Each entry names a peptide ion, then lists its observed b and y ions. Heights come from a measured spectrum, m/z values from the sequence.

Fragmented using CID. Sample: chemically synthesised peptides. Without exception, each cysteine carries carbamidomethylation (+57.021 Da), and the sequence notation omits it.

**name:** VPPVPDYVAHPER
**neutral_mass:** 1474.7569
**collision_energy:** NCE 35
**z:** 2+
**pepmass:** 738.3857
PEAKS
1301.652, 1% b_12
1279.643, 35% y_11
1182.590, 3% y_10
1083.522, 49% y_9
1075.557, 7% b_10
986.469, 1% y_8
938.498, 3% b_9
871.442, 6% y_7
867.461, 2% b_8
708.379, 3% y_6
688.852, 100% y_12++
640.325, 20% y_11++
609.310, 4% y_5
605.329, 4% b_6
542.265, 11% y_9++
538.273, 4% y_4
401.214, 6% y_3
393.250, 13% b_4
294.181, 4% b_3

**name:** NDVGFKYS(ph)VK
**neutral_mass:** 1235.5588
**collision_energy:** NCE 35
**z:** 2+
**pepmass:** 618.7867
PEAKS
1090.460, 6% b_9
1007.496, 11% y_8
991.392, 3% b_8
908.428, 69% y_7
851.406, 12% y_6
824.394, 10% b_7
704.338, 17% y_5
661.330, 6% b_6
576.243, 23% y_4
561.765, 99% y_9++
545.734, 3% b_9++
533.235, 15% b_5
504.252, 100% y_8++
496.200, 3% b_8++
454.717, 2% y_7++
426.207, 1% y_6++
413.180, 11% y_3
386.167, 7% b_4
331.169, 2% b_6++
329.146, 42% b_3
246.181, 10% y_2
230.077, 15% b_2

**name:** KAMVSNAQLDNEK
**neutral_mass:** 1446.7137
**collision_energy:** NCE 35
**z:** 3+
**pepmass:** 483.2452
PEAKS
830.419, 15% b_8
817.405, 2% y_7
746.368, 29% y_6
702.360, 29% b_7
660.317, 2% y_12++
651.311, 5% b_12++
631.323, 22% b_6
624.798, 5% y_11++
618.309, 100% y_5
586.790, 5% b_11++
559.278, 1% y_10++
529.769, 5% b_10++
517.280, 3% b_5
505.225, 81% y_4
472.255, 86% b_9++
466.228, 4% y_8++
430.248, 1% b_4
415.713, 60% b_8++
409.206, 17% y_7++
390.198, 8% y_3
373.688, 39% y_6++
351.684, 27% b_7++
316.165, 5% b_6++
309.658, 19% y_5++
276.155, 5% y_2
259.144, 1% b_5++
200.139, 4% b_2
147.113, 1% y_1

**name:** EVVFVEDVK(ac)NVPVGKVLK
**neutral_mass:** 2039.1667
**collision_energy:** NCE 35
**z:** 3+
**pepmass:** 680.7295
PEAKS
906.535, 41% y_16++
857.001, 87% y_15++
783.467, 93% y_14++
733.932, 100% y_13++
669.411, 12% y_12++
611.898, 2% y_11++
574.324, 2% b_5
562.364, 1% y_10++
475.255, 2% b_4
328.187, 2% b_3
229.118, 2% b_2

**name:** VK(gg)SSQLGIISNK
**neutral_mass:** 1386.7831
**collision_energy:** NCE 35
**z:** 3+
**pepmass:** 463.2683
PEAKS
927.526, 6% b_8
814.442, 31% b_7
757.420, 19% b_6
744.461, 13% y_7
644.865, 15% y_11++
644.336, 44% b_5
631.377, 92% y_6
621.346, 5% b_11++
574.356, 100% y_5
564.325, 12% b_10++
523.796, 7% y_10++
520.809, 51% b_9++
480.280, 2% y_9++
436.764, 6% y_8++
429.246, 3% b_3
407.725, 61% b_7++
379.214, 72% b_6++
372.734, 25% y_7++
348.188, 53% y_3
342.214, 14% b_2
322.672, 12% b_5++
316.192, 21% y_6++
287.682, 19% y_5++
261.156, 20% y_2
258.642, 2% b_4++
231.140, 4% y_4++
215.126, 1% b_3++
147.113, 2% y_1

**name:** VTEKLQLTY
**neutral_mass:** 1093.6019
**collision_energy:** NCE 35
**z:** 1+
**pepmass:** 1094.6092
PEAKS
995.541, 2% y_8
913.535, 91% b_8
894.493, 9% y_7
812.488, 100% b_7
765.451, 13% y_6
699.404, 33% b_6
637.356, 3% y_5
571.345, 32% b_5
524.271, 1% y_4
458.261, 8% b_4

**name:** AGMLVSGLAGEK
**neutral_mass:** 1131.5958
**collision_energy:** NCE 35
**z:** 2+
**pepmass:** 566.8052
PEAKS
986.498, 6% b_11
873.504, 20% y_9
857.455, 2% b_10
800.433, 11% b_9
760.420, 68% y_8
729.396, 7% b_8
661.352, 100% y_7
616.312, 2% b_7
574.320, 36% y_6
559.291, 12% b_6
531.287, 4% y_11++
517.298, 5% y_5
502.776, 13% y_10++
472.259, 47% b_5
437.256, 2% y_9++
404.214, 11% y_4
373.190, 24% b_4
333.177, 13% y_3
276.155, 1% y_2
260.106, 13% b_3

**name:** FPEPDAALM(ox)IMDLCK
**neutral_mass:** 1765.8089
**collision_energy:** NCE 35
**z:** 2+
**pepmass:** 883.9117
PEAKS
1620.711, 10% b_14
1522.695, 20% y_13
1460.680, 10% b_13
1393.652, 100% y_12
1347.596, 40% b_12
1296.600, 7% y_11
1232.569, 13% b_11
1181.573, 37% y_10
1110.536, 27% y_9
1101.529, 13% b_10
1039.498, 37% y_8
988.444, 10% b_9
926.414, 30% y_7
841.409, 17% b_8
810.378, 43% y_14++
779.379, 27% y_6
761.851, 10% y_13++
728.325, 20% b_7
697.330, 53% y_12++
666.295, 30% y_5
657.288, 7% b_6
586.251, 27% b_5
535.254, 27% y_4
420.228, 23% y_3
374.171, 27% b_3
307.143, 13% y_2

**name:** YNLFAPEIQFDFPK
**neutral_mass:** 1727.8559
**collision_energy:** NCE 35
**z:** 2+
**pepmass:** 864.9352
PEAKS
1485.705, 6% b_12
1451.757, 3% y_12
1338.636, 20% b_11
1223.609, 1% b_10
1191.604, 39% y_10
1120.567, 100% y_9
1076.541, 2% b_9
948.483, 3% b_8
894.472, 2% y_7
835.398, 3% b_7
783.404, 1% y_13++
781.388, 6% y_6
726.382, 6% y_12++
653.329, 3% y_5
609.303, 19% b_5
596.306, 2% y_10++
560.787, 2% y_9++
538.266, 6% b_4
506.261, 2% y_4
391.198, 9% b_3
278.114, 6% b_2